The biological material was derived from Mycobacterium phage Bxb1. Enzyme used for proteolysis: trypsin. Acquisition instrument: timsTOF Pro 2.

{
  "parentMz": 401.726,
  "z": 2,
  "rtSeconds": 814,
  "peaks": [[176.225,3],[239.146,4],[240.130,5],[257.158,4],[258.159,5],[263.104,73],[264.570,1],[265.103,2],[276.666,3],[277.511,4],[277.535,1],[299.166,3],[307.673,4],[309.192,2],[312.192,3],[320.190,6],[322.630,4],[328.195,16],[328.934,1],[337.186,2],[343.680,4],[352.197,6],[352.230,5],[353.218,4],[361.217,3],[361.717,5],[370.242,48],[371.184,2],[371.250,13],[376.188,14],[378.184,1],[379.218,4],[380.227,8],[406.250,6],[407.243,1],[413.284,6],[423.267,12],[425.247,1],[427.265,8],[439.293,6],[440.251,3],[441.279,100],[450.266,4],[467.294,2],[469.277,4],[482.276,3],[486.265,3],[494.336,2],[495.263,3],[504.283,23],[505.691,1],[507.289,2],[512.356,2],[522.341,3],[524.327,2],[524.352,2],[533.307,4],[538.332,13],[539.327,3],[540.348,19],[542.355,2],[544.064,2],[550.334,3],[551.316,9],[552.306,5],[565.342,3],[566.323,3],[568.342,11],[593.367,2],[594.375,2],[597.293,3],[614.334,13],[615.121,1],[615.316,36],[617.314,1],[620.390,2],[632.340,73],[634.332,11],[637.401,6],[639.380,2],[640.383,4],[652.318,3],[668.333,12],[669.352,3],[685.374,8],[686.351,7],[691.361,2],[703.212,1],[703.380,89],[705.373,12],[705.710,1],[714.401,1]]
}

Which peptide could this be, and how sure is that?
- VAQKIPM[+15.9949] (99%)

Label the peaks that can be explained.
257.16  internal QK
263.10  y(2)
299.17  b(3)
312.19  y(3)-CH4SO
328.20  internal AQK
343.68  y(6)-NH3^2
352.20  y(6)^2
370.24  internal QKI
376.19  y(3)
427.27  b(4)
441.28  internal AQKI
467.29  internal QKIP
504.28  y(4)
512.36  a(5)
522.34  b(5)-H2O
540.35  b(5)
568.34  y(5)-CH4SO
615.32  y(5)-NH3
632.34  y(5)
637.40  b(6)
639.38  y(6)-CH4SO
686.35  y(6)-NH3
703.38  y(6)